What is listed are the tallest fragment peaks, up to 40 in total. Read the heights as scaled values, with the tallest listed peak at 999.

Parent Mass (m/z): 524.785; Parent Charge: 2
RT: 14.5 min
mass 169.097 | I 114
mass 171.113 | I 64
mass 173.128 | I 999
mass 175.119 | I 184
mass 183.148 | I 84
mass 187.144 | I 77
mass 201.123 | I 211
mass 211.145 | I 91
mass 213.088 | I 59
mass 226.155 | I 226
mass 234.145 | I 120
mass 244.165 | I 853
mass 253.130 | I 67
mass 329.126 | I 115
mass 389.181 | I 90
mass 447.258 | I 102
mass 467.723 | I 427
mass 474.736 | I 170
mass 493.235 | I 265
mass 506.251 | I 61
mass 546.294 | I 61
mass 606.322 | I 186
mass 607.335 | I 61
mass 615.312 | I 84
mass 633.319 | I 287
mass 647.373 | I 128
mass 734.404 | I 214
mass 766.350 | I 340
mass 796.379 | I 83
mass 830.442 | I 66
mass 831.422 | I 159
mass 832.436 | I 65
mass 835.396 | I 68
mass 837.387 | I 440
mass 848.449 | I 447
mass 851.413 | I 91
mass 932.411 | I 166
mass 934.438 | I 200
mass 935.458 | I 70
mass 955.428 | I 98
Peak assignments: y2 +SK 234.15 | y4 +NV 447.26 | y6 +SL 647.37 | y7 +S 734.40 | y8 +N 848.45 | b2 +SL 201.12 | y8-H2O 830.44 | y8-NH3 831.42 | a2 173.13
Candidate: SLNSSLNVSK
Probability correct: 0.99
PTMs: none
Formula: C43H77N13O17
Monoisotopic mass: 1047.5560 Da
Explained intensity: 32%
Observed mass: 1047.555 Da
Order not fixed by the main ion series: S1-L2, S5-L6, N7-V8, S9-K10
Apparently also in the isolation window: LPAC(+57.02)LGSSSR, charge 2, m/z 524.27; its peaks: y1 175.12 | b2 211.15 | y5 493.24 | y6 606.32 | y7 766.35 | y8 837.39 | y9 934.44

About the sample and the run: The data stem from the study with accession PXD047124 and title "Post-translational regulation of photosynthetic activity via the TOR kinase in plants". This sample is of Nicotiana benthamiana origin. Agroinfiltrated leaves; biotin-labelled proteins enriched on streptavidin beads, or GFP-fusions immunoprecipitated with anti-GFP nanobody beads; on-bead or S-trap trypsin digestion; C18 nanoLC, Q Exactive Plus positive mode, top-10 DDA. Recorded for this sample: material: leaf; treatment: biotin labelling; extract: streptavidin enrichment of biotinylated proteins. Peptides were produced with trypsin as the protease. Frag. method: HCD.